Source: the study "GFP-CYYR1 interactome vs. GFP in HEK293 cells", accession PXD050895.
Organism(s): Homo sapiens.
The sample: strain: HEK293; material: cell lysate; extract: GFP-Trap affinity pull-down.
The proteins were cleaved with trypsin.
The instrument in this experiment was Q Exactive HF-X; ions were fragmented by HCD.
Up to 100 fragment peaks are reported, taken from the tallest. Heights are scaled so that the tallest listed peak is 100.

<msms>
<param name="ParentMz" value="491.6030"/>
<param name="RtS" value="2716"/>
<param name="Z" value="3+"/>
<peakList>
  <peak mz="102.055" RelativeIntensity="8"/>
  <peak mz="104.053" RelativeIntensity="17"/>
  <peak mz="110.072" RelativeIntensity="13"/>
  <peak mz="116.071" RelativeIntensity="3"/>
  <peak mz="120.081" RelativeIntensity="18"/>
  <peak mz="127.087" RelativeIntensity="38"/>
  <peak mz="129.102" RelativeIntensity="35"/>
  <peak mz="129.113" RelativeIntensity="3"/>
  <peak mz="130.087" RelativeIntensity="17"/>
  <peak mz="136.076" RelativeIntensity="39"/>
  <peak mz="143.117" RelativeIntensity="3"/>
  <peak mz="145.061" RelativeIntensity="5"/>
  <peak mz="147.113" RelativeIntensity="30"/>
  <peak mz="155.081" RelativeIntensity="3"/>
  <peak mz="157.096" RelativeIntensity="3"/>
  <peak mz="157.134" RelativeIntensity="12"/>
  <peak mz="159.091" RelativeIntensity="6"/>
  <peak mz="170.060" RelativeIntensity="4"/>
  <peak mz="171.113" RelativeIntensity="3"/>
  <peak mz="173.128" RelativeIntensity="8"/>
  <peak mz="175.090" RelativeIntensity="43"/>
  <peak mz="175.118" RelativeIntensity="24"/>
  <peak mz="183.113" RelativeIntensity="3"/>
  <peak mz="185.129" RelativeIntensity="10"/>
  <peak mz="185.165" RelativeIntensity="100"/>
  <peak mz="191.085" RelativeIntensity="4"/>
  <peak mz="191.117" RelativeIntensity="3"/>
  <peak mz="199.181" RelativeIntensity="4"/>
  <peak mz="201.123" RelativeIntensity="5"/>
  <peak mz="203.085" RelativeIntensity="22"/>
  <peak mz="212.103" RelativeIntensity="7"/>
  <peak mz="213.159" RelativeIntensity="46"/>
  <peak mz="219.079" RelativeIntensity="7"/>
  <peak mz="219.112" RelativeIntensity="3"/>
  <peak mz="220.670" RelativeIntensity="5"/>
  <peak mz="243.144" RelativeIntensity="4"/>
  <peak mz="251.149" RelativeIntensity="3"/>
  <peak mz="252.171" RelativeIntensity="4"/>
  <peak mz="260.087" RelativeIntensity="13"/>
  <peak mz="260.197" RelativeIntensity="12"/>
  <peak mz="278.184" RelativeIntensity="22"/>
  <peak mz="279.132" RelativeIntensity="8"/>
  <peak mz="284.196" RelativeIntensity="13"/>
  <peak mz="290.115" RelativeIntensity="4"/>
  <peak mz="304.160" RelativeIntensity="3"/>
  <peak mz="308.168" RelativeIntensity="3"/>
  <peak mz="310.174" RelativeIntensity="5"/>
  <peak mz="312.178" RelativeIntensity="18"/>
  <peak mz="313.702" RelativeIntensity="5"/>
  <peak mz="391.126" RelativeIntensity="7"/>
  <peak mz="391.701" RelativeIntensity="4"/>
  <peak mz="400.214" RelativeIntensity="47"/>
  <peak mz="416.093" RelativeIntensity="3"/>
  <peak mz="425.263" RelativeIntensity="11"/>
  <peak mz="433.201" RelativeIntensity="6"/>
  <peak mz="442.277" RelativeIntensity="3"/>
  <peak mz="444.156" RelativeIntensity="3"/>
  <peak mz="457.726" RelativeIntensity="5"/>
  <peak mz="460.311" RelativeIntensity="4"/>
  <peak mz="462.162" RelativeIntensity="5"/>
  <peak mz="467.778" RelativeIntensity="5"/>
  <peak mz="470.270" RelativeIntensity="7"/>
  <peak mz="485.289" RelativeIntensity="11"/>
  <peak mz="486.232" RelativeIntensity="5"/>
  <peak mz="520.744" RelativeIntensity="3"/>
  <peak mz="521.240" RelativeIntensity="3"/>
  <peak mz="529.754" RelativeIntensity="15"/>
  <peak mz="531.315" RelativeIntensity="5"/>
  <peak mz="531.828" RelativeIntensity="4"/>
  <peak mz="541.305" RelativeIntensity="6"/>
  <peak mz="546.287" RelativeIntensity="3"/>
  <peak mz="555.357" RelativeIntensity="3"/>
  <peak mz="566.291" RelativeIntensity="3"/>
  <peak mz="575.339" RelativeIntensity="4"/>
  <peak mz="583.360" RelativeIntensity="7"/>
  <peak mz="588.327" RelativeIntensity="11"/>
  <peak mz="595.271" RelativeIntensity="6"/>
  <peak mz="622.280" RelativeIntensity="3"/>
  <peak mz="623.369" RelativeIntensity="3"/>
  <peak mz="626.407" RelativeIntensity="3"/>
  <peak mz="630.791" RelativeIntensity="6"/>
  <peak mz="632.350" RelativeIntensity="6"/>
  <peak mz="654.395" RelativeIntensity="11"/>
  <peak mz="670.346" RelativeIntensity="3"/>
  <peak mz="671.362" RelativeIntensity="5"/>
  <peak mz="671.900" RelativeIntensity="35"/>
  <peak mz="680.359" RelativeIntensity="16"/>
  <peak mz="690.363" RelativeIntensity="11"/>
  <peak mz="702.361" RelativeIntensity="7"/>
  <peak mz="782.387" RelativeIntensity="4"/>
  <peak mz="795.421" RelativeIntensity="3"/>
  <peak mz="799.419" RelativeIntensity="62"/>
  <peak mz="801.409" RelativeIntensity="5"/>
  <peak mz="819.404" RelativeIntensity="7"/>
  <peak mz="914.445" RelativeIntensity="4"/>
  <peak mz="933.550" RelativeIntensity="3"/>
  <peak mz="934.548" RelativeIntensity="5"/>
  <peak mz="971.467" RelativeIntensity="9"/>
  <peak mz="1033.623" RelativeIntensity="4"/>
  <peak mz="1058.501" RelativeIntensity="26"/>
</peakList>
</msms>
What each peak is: 147.113 -> y(1); 260.197 -> y(2); 460.311 -> y(4); 575.339 -> y(5); 690.363 -> y(6); 819.404 -> y(7); 680.359 -> y(12)(2+); 185.129 -> b(2); 470.270 -> b(4); 583.360 -> b(5); 654.395 -> b(6); 129.102 -> y(1)-H2O; 130.087 -> y(1)-NH3; 801.409 -> y(7)-H2O; 671.362 -> y(12)-H2O(2+); 157.134 -> a(2); 442.277 -> a(4); 555.357 -> a(5); 102.055 -> E immonium; 129.113 -> R immonium
Shortlist:
1) IARELAEDDSILK | fairly high
Share of listed intensity explained: 19%
Bond coverage: 10 of 12
Measured neutral mass: 1471.787 Da
Residues the ladder does not order: R3-E4, S10-I11